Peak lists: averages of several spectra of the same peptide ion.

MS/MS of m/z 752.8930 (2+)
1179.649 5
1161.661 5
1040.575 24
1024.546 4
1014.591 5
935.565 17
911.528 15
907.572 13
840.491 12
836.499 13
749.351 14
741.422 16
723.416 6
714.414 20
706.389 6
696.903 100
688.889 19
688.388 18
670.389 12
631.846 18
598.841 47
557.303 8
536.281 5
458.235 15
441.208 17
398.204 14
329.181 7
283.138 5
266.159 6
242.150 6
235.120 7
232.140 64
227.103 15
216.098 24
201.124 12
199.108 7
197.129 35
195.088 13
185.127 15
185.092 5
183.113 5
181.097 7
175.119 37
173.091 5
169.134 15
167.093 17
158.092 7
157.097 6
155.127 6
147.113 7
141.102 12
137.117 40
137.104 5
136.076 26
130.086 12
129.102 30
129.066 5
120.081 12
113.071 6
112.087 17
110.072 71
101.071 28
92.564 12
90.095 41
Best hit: IM(diox)R(diox)EAVAIVPEGR
Reliability: 99%
Other possibilities: none
Modified residues: dioxidation on M2 and dioxidation on R3
Formula: C62H109N19O22S
Theoretical neutral mass: 1503.7715 Da
Intensity explained: 23%
Bonds covered: 9 of 12
Protein: High-affinity branched-chain amino acid transport ATP-binding protein LivF (livF, P22731)
Residues: 77-89
Organism: Escherichia coli
Fragment matches: 112.087 = Imm-R-NH3, 158.092 = y1-NH3, 175.119 = y1, 232.140 = y2, 242.150 = int(AVA), 441.208 = y4-NH3, 458.235 = y4, 557.303 = y5, 670.389 = y6, 723.416 = y7-H2O, 741.422 = y7, 840.491 = y8, 911.528 = y9, 1040.575 = y10

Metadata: Sample from Escherichia coli. Fragmentation used: HCD.